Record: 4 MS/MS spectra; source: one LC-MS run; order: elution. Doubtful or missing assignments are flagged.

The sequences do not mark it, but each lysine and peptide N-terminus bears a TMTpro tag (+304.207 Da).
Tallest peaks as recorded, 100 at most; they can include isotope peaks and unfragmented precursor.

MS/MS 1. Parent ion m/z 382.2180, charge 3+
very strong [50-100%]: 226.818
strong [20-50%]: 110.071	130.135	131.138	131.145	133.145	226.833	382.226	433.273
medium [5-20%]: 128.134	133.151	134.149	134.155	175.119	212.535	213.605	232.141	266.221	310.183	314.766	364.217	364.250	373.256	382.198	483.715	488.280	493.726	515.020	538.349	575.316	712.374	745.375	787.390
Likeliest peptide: QHSDVVR
Estimated probability: 95%
Not ruled out: none in contention
Fragment matches: 110.07 = imm H, 128.13 = reporter ion, 130.14 = reporter ion, 131.14 = reporter ion, 131.15 = reporter ion, 133.15 = reporter ion, 133.15 = reporter ion, 134.15 = reporter ion, 134.16 = reporter ion, 175.12 = y1+, 373.26 = y3+, 433.27 = b1+, 488.28 = y4+, 575.32 = y5+, 712.37 = y6+

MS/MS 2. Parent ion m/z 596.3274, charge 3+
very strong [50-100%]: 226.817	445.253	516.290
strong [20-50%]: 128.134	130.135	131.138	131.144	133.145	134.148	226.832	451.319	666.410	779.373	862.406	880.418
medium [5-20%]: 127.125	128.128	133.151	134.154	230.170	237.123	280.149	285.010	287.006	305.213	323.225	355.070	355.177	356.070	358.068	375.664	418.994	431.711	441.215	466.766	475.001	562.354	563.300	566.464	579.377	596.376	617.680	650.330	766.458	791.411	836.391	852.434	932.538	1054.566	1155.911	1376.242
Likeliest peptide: EESETLQSQK
Estimated probability: 98%
Not ruled out: none in contention
Fragment matches: 127.13 = reporter ion, 128.13 = reporter ion, 128.13 = reporter ion, 130.14 = reporter ion, 131.14 = reporter ion, 131.14 = reporter ion, 133.15 = reporter ion, 133.15 = reporter ion, 134.15 = reporter ion, 134.15 = reporter ion, 305.21 = whole tag, 451.32 = y1+, 562.35 = y2-NH3+, 563.30 = b2+, 579.38 = y2+, 650.33 = b3+, 666.41 = y3+, 779.37 = b4+, 862.41 = b5-H2O+, 880.42 = b5+

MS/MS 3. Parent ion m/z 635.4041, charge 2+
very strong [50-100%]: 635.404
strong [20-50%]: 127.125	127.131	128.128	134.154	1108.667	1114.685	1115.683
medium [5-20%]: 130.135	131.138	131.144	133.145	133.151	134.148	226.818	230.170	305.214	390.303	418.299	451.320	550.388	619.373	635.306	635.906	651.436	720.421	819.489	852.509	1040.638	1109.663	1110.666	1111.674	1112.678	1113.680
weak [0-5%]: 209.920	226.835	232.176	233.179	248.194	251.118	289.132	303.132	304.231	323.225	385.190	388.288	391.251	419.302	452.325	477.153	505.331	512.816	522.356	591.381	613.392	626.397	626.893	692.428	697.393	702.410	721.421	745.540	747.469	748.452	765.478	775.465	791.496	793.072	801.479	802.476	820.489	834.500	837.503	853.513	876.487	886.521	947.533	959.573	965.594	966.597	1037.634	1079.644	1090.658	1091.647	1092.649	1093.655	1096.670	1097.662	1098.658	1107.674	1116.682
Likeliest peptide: no peptide assigned

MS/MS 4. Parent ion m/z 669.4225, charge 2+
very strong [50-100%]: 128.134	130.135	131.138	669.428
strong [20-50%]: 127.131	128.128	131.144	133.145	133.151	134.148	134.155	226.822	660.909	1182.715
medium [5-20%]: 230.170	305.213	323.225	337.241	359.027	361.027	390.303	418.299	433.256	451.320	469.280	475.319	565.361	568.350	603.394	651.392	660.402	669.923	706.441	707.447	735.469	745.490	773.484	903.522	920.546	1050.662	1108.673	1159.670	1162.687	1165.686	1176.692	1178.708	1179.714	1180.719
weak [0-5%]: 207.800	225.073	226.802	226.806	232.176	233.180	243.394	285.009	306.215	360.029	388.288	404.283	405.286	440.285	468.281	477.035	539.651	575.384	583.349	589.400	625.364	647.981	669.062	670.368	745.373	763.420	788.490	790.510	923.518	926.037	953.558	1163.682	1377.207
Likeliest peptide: IGQGIKN
Estimated probability: 80%
Not ruled out: none in contention
Fragment matches: 127.13 = reporter ion, 128.13 = reporter ion, 128.13 = reporter ion, 130.14 = reporter ion, 131.14 = reporter ion, 131.14 = reporter ion, 133.15 = reporter ion, 133.15 = reporter ion, 134.15 = reporter ion, 134.16 = reporter ion, 305.21 = whole tag, 306.22 = whole tag iso1, 390.30 = a1+, 418.30 = b1+, 475.32 = b2+, 565.36 = y2+, 575.38 = a3+, 603.39 = b6++, 660.40 = b4+, 660.91 = p-NH3++, 735.47 = y4+, 745.49 = a5+, 773.48 = b5+, 903.52 = y6-NH3+, 920.55 = y6+

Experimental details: The protease here was trypsin. The experiment used Orbitrap Fusion Lumos as its mass spectrometer.